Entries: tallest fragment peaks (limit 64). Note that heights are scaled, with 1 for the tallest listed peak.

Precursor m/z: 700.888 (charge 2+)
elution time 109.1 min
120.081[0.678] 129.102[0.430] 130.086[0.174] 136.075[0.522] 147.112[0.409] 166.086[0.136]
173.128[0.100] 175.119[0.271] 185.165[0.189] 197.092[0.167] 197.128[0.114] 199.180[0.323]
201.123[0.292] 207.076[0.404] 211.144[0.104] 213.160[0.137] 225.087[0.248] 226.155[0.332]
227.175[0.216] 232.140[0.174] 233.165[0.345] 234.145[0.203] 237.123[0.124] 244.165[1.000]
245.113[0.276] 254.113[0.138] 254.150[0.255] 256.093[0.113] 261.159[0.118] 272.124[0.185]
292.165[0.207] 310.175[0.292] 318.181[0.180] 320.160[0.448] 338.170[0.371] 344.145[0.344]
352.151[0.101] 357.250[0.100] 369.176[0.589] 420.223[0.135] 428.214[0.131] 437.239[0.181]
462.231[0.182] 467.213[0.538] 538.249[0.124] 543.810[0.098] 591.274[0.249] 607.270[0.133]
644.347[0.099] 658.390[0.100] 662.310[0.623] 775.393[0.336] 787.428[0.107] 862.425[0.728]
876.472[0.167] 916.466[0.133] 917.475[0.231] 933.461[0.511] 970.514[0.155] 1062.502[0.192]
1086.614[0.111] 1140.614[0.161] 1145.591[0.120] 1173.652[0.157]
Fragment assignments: 147.112 y1, 234.145 y2, 420.223 y3, 970.514 y8, 1140.614 y10, 644.347 y11^2, 261.159 b2, 318.181 b3, 129.102 y1-18, 130.086 y1-17, 233.165 a2, 120.081 F immonium
Best hit: IFGLSNHLVWSK
Reliability: probable, 90%
Molecular formula: C67H101N17O16 | Bonds covered: 7 of 11 | Protein match: Bifunctional phosphoribosylaminoimidazole carboxylase/phosphoribosylaminoimidazole succinocarboxamide synthetase (PAICS, P22234) | Location: 390-401 | Measured neutral mass: 1399.761 Da | Termini: one end was not made by the enzyme

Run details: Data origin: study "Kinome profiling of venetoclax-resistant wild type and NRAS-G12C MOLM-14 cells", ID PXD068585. Species: Homo sapiens. Proteins were cut into peptides with trypsin. The instrument was Q Exactive HF, and the fragmentation method was HCD.